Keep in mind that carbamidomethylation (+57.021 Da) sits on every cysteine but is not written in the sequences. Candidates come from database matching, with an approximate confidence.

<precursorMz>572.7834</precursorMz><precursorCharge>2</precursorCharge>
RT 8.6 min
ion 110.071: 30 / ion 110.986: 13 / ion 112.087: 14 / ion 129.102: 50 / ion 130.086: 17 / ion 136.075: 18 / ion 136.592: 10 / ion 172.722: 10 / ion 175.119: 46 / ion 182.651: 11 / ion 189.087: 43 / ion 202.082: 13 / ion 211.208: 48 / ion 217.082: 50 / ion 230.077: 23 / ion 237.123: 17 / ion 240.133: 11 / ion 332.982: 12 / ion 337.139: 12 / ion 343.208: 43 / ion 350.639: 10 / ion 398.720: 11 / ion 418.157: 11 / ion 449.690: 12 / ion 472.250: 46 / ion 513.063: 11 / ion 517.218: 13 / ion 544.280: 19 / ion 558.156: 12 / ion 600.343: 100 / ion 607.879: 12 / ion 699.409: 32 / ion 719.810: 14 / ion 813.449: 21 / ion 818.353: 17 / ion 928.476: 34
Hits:
1. SEDNVKEPAR - 99%
Modified residues: none; Formula: C46H77N15O19; Monoisotopic mass: 1143.5520 Da; Precursor error: +0.2 ppm; Explained intensity: 55%; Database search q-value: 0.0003; Order not shown by the fragments: S1-E2, P8-A9
Peaks accounted for: {"y1": 175.119, "y3": 343.208, "y4": 472.250, "y5": 600.343, "y6": 699.409, "y7": 813.449, "y8": 928.476, "b2": 217.082, "y7-NH3^2": 398.720, "a2": 189.087, "DN-CO internal": 202.082, "DN internal": 230.077, "imm R-NH3": 112.087}

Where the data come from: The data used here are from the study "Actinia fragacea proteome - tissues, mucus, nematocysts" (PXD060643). Sample: Actinia fragacea. Digestion enzyme: trypsin. For these measurements the instrument was Q Exactive HF.